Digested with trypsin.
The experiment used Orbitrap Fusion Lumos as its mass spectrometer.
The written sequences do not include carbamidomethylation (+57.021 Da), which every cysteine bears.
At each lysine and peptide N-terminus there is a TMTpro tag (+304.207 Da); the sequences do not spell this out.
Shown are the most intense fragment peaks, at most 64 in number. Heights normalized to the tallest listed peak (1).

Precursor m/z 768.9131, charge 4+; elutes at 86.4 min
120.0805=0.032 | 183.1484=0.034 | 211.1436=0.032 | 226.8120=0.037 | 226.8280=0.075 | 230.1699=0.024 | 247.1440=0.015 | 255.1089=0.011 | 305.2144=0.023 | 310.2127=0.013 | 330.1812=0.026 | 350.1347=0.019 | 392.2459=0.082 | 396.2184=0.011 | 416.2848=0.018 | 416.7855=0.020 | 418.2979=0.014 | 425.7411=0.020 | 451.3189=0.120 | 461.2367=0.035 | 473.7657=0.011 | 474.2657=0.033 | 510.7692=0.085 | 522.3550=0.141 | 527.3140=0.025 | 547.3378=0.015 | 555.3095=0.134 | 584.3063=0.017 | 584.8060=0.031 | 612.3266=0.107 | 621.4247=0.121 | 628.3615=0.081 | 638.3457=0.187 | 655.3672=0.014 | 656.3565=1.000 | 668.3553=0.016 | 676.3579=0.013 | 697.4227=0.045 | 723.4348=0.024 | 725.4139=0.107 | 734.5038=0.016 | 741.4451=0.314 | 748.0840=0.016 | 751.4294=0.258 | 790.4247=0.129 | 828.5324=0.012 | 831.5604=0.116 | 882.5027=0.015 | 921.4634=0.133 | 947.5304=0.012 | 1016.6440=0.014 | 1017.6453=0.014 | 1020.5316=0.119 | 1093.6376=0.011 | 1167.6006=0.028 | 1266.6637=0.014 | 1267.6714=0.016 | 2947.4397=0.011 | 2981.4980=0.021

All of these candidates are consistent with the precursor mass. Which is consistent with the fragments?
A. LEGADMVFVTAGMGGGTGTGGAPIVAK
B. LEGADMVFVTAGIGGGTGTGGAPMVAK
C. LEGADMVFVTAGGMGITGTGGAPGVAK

Answer: A

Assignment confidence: 99%
Peak identities: 120.0805 F immonium; 305.2144 cleaved tag; 310.2127 PIV internal; 416.2848 y5++; 418.2979 b1; 451.3189 y1; 522.3550 y2; 547.3378 b2; 621.4247 y3; 734.5038 y4; 790.4247 b5; 831.5604 y5; 921.4634 b6; 1016.6440 y8; 1017.6453 y8 M+1; 1020.5316 b7; 1167.6006 b8; 1266.6637 b9; 1267.6714 b9 M+1